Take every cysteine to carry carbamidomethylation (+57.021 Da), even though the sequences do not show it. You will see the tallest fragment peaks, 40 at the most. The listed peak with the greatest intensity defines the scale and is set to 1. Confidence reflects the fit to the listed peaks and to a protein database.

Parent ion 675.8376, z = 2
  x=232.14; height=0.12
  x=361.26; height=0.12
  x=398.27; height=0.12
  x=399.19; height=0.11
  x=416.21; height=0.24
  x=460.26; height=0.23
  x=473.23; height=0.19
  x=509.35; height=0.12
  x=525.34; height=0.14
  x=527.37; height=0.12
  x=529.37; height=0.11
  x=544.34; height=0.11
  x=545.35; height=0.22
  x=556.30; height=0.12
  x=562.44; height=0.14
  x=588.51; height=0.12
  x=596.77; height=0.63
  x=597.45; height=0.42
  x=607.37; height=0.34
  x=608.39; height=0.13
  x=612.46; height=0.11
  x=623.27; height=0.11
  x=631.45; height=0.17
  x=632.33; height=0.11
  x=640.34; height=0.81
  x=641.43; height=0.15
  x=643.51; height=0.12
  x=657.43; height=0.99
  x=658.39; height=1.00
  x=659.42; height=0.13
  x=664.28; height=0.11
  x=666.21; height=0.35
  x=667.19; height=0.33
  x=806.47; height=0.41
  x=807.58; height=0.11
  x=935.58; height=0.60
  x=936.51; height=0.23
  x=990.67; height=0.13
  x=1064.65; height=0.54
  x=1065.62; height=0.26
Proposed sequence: SAKEEQAFVEGR
Est. probability: 99%
Could also be: n/a
Modifications: none
Formula: C57H91N17O21
Theoretical neutral mass: 1349.6575 Da
Share of listed intensity explained: 43%
Backbone bonds with an ion: 8 of 11
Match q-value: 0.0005
Source protein: Transcription elongation factor GreA (greA, P80240)
Residues: 53-64
Observed mass: 1349.661 Da
Termini: one end was not made by the enzyme
Order taken from the database: S1-A2, Q6-A7, G11-R12
Peak labels:
232.14  y2
361.26  y3
398.27  b4-H2O
416.21  b4
460.26  y4
527.37  b5-H2O
545.35  b5
596.77  y10++
607.37  y5
608.39  y5 isotope
806.47  y7
807.58  y7 isotope
935.58  y8
936.51  y8 isotope
990.67  b9
1064.65  y9
1065.62  y9 isotope

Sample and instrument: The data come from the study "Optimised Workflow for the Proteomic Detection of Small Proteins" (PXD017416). The specimen is from Bacillus subtilis subsp. subtilis str. 168. Experimental condition: strain: 168 trp+; material: cells (intracellular proteins); extract: Arg-C digest; method: LTQ Orbitrap Elite, CID. Fragmentation technique: CID. Fragment tolerance: 0.5 m/z.